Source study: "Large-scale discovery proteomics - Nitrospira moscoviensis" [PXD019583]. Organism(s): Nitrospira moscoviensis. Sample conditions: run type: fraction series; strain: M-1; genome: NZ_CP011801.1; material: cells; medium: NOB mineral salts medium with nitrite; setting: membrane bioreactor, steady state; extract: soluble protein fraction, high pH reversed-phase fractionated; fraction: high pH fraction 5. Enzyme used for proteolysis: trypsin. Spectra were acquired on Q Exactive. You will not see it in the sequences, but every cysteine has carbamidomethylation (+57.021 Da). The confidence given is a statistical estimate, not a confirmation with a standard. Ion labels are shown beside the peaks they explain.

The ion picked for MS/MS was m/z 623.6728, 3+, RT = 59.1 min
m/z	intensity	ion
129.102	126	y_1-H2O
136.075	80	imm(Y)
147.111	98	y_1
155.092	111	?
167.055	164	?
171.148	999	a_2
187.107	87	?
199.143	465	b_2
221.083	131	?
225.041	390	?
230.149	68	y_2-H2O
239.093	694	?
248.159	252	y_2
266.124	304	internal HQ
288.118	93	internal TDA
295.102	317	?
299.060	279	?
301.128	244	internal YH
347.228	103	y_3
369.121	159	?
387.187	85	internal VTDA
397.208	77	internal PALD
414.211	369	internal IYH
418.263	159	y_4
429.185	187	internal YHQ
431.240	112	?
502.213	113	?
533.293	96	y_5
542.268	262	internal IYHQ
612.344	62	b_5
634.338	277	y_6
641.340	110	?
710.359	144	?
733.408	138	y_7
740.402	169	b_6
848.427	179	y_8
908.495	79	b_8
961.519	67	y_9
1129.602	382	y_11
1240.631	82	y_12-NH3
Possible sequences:
1) VVIYHQPALDVTDAVTK [0.99]
Formula: C85H137N21O26
Precursor mass error: -4.2 ppm
Explained intensity: 66%
From protein: Putative Outer membrane chaperone Skp (NITMOv2_3538, A0A0K2GG53)
Protein's organism: Nitrospira moscoviensis
Neutral mass: 1867.997 Da
Order taken from the database: I3-H5, P7-A8